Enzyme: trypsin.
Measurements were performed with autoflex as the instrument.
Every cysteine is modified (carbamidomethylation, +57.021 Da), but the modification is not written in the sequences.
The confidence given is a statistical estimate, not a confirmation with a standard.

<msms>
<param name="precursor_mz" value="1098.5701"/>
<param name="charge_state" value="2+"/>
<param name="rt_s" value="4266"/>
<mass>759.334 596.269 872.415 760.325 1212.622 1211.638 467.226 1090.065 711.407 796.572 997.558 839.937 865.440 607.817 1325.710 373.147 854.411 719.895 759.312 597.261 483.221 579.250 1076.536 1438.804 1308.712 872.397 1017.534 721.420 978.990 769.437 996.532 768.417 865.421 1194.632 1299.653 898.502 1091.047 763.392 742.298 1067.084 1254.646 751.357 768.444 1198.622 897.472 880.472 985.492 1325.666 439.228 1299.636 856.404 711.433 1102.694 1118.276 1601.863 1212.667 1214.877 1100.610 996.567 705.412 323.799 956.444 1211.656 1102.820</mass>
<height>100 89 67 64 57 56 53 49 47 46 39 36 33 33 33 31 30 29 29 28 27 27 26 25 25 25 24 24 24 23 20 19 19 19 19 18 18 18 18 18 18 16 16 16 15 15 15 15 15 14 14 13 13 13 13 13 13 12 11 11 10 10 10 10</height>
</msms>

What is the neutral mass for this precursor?
2195.126 Da, the result of (m/z minus 1.00728) times 2.

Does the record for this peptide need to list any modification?
Affirmative: cyclisation to pyroglutamate on the N-terminus.

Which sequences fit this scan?
[Gln->pyro-Glu]-QINQEYLISQVEGHQVSLK (99%)

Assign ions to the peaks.
439.23 = a4, 467.23 = b4, 579.25 = b5-NH3, 596.27 = b5, 711.41 = y6, 742.30 = b6-NH3, 759.33 = b6, 768.44 = y7, 854.41 = b7-H2O, 872.42 = b7, 897.47 = y8, 985.49 = b8, 996.53 = y9, 1090.07 = prec-NH3++, 1194.63 = y11-NH3, 1211.64 = y11, 1299.65 = b11

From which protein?
EKC/KEOPS complex subunit TPRKB (TPRKB, Q9Y3C4), residues 116 to 134.

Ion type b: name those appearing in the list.
b4, b5, b6, b7, b8 and b11.

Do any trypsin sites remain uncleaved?
Zero.

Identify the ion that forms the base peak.
The peak at m/z 759.334 comes from b6, that is, the first 6 residues (QINQEY), charge 1+.